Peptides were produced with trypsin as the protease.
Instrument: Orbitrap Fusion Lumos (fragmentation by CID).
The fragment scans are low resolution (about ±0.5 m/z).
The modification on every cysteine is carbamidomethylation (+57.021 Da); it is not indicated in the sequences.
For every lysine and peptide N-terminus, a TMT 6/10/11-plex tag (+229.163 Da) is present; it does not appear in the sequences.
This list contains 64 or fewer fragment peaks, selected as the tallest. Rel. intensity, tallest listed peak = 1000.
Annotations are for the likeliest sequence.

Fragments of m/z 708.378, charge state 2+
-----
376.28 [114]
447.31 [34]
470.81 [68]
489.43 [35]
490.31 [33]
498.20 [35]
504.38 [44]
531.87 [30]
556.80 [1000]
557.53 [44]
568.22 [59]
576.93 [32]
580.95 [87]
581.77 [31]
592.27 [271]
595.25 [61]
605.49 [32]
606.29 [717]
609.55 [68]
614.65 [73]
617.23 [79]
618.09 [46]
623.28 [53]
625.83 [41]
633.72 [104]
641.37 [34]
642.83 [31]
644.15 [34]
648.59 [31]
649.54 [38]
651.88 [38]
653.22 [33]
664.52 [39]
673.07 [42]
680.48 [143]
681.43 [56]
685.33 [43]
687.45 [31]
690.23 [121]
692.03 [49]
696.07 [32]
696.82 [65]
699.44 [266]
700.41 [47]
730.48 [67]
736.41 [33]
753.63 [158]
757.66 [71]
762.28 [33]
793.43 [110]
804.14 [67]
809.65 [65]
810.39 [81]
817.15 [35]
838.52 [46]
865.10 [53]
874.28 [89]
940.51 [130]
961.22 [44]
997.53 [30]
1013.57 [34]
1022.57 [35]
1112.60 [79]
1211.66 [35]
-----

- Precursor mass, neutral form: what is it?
  1414.741 Da, the result of (m/z minus 1.00728) times 2.

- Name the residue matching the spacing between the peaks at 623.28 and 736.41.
  Between the peaks lies a gap of 113.13, matching leucine or isoleucine (L/I), for which the residue mass is 113.08.

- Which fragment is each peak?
  - b8^2+, 556.80
- b9^2+, 606.29
- y5, 623.28
- b4, 680.48
- b4 isotope, 681.43
- parent-18^2+, 699.44
- y6, 736.41
- b5, 793.43
- b6, 940.51
- b7, 997.53
- b8, 1112.60
- b9, 1211.66

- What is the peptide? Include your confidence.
  - VHDVLFGDVW	0.99

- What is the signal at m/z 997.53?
  m/z 997.53 is identified as b7, representing the first 7 residues (VHDVLFG), charge 1+.